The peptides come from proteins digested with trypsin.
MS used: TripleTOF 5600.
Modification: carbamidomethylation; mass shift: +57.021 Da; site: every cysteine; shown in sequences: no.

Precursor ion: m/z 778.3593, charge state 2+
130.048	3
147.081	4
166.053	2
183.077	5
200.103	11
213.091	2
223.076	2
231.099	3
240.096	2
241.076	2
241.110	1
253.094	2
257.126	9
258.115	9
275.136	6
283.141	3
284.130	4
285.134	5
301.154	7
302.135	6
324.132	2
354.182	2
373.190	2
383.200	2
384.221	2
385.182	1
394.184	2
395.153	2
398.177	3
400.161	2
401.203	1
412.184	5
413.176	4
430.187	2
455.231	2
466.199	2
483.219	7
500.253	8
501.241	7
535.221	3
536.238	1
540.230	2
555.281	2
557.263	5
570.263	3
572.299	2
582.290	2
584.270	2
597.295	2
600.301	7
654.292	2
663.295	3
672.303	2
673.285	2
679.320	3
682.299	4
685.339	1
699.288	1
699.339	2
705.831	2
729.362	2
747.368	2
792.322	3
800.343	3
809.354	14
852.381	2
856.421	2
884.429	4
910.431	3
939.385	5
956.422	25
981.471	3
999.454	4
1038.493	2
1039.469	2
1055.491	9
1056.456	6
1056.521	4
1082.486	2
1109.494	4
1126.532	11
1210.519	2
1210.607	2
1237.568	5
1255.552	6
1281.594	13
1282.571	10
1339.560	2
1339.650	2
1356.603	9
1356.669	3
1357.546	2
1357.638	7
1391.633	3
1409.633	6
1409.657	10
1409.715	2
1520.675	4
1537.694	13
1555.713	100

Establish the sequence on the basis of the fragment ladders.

Given a precursor m/z of 778.3593 and a charge of 2+, the neutral mass equals 1554.704 Da.

Reading from the C-terminal end, the y series starts at water plus a proton (19.018):
y2 275.136: +256.118 = possibly Q + Q
y4 500.253: +225.117 = perhaps P + Q (order unknown)
y5 557.263: +57.010 = G
y6 672.303: +115.040 = D
y7 809.354: +137.051 = H
y8 956.422: +147.068 = F
y9 1055.491: +99.069 = V
y10 1126.532: +71.041 = A
y12 1356.603: +230.071 = perhaps D + D, or E + T (order unknown)
Final y -> MH+: 199.11 = perhaps A + Q (order unknown)

b series read N-terminus first; origin at a proton (1.007):
b2 200.103: +199.096 = perhaps A + Q (order unknown)
b3 301.154: +101.051 = T
b4 430.187: +129.033 = E
b6 600.301: +170.114 = perhaps A + V, or G + L/I (order unknown)
b7 747.368: +147.067 = F
b8 884.429: +137.061 = H
b9 999.454: +115.025 = D
b10 1056.456: +57.002 = G
b? 1409.633: +353.177 = a stretch of undetermined residues
Spacing between the final b ion and MH+ minus water: 128.07 = Q

Given the precursor mass, the b ion at 1409.633 and the y ion at 275.136 break bonds that are 128.05 apart: Q

So far the sequence reads {199.096}TEAVFHDG{225.117}QQ, with masses in place of the unread parts.

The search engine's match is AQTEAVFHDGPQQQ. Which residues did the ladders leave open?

The gap of 199.096 is AQ, calculated 199.096.
The gap of 225.117 is PQ, calculated 225.111.
Calculated mass 1554.706 Da; observed 1554.704 Da.

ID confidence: 0.99
Labelled peaks: 1555.713 -> precursor, 956.422 -> y8, 809.354 -> y7, 1281.594 -> b12, 1126.532 -> y10, 200.103 -> b2, 1055.491 -> y9, 1356.603 -> y12, 257.126 -> y2-H2O, 500.253 -> y4, 483.219 -> b5-H2O, 600.301 -> b6, 301.154 -> b3, 275.136 -> y2, 1056.456 -> b10, 1255.552 -> y11, 302.135 -> int. TEA, 1409.633 -> b13, 183.077 -> b2-NH3, 939.385 -> y8-NH3, 285.134 -> int. FH, 557.263 -> y5, 412.184 -> b4-H2O, 1237.568 -> y11-H2O, 884.429 -> b8, 999.454 -> b9, 1109.494 -> y10-NH3, 792.322 -> y7-NH3, 1391.633 -> b13-H2O, 130.048 -> y1-NH3, 231.099 -> int. TE, 283.141 -> b3-H2O, 400.161 -> int. FHD, 253.094 -> int. HD, 430.187 -> b4, 654.292 -> y6-H2O, 672.303 -> y6, 582.290 -> b6-H2O, 747.368 -> b7, 729.362 -> b7-H2O, 385.182 -> y3-H2O, 401.203 -> int. TEAV